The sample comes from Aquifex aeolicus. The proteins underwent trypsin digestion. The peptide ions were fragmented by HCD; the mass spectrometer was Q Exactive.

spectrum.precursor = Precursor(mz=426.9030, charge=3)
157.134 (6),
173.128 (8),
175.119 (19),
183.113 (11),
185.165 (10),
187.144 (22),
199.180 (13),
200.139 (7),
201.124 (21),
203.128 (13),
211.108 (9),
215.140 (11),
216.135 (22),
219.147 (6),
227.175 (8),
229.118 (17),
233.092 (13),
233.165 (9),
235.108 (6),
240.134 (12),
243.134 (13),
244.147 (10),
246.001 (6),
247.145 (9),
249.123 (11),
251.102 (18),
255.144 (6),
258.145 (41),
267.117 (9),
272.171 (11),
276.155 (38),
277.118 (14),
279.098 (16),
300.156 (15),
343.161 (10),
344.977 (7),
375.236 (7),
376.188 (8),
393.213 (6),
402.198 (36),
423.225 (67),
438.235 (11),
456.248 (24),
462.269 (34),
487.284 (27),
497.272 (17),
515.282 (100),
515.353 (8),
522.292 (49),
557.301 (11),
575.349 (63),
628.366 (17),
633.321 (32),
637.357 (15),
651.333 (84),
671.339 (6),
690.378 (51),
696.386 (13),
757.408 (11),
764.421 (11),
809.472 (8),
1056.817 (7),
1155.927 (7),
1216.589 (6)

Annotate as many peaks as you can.
y2 at 276.155 | y3 at 423.225 | y4 at 522.292 | y5 at 651.333 | y6 at 764.421 | b2 at 216.135 | b4 at 402.198 | b5 at 515.282 | b5++ at 258.145 | b6 at 628.366 | b7 at 757.408 | y5-H2O at 633.321 | b3-H2O at 255.144 | b5-H2O at 497.272 | a5 at 487.284 | internal II-CO at 199.180 | internal EV-CO at 201.124 | internal EV-H2O at 211.108 | internal EI-CO at 215.140 | internal VF-CO at 219.147 | internal II at 227.175 | internal EV at 229.118 | internal EI at 243.134 | internal VF at 247.145 | internal FE-CO at 249.123 | internal FE at 277.118 | internal GEI at 300.156 | internal EVF at 376.188

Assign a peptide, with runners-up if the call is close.
  SKGEIIEVFEK, probability 0.99

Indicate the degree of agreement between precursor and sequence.
Expected m/z 426.9028; deviation +0.4 ppm.

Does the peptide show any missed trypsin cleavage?
It contains 1, located after K2.

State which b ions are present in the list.
b2, b4, b5, b6 and b7.